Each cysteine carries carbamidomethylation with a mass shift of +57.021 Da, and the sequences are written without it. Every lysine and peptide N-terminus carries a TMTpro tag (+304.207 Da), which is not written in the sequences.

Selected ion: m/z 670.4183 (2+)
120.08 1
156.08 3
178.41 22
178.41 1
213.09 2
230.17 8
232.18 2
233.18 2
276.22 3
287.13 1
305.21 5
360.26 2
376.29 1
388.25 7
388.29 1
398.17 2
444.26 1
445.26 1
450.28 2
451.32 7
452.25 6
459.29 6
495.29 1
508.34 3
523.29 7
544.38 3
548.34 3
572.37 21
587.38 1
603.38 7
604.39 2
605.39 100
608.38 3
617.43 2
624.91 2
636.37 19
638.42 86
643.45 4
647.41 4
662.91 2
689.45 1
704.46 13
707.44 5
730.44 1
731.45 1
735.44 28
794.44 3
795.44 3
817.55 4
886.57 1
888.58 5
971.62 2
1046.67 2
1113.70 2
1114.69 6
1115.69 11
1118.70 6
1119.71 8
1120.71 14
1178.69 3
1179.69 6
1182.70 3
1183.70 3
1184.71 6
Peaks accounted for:
451.32 y1
508.34 y2
605.39 y3
704.46 y4
817.55 y5
888.58 y6
452.25 b1
523.29 b2
636.37 b3
735.44 b4
587.38 y3-H2O
459.29 b2-CH4SO
572.37 b3-CH4SO
495.29 a2
608.38 a3
707.44 a4
638.42 p-CH4SO++
305.21 intact tag
Leading candidate: M(ox)ALVPGK
Estimated confidence: confident
Other contenders: none in contention
PTMs: oxidation on M1
Molecular formula: C48[13C]14H108N10[15N]4O15S
Bonds covered: 6 of 6
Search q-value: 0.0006
From protein: Leucine--tRNA ligase, mitochondrial (LARS2, Q15031)
Observed mass: 1338.822 Da
Order not fixed by the main ion series: none

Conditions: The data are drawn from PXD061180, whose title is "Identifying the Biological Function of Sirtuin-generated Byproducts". Sample origin: Homo sapiens. Sample conditions: strain: HCT116; material: cell lysate; extract: soluble fraction after 48-58 °C heat gradient; multiplexed treatments: water control, O-acetyl-ADP-ribose, ADP-ribose, nicotinamide, NAD, AMP (1 mM each). Proteolytic enzyme: trypsin. The peptide ions were fragmented by HCD; the mass spectrometer was Orbitrap Fusion Lumos.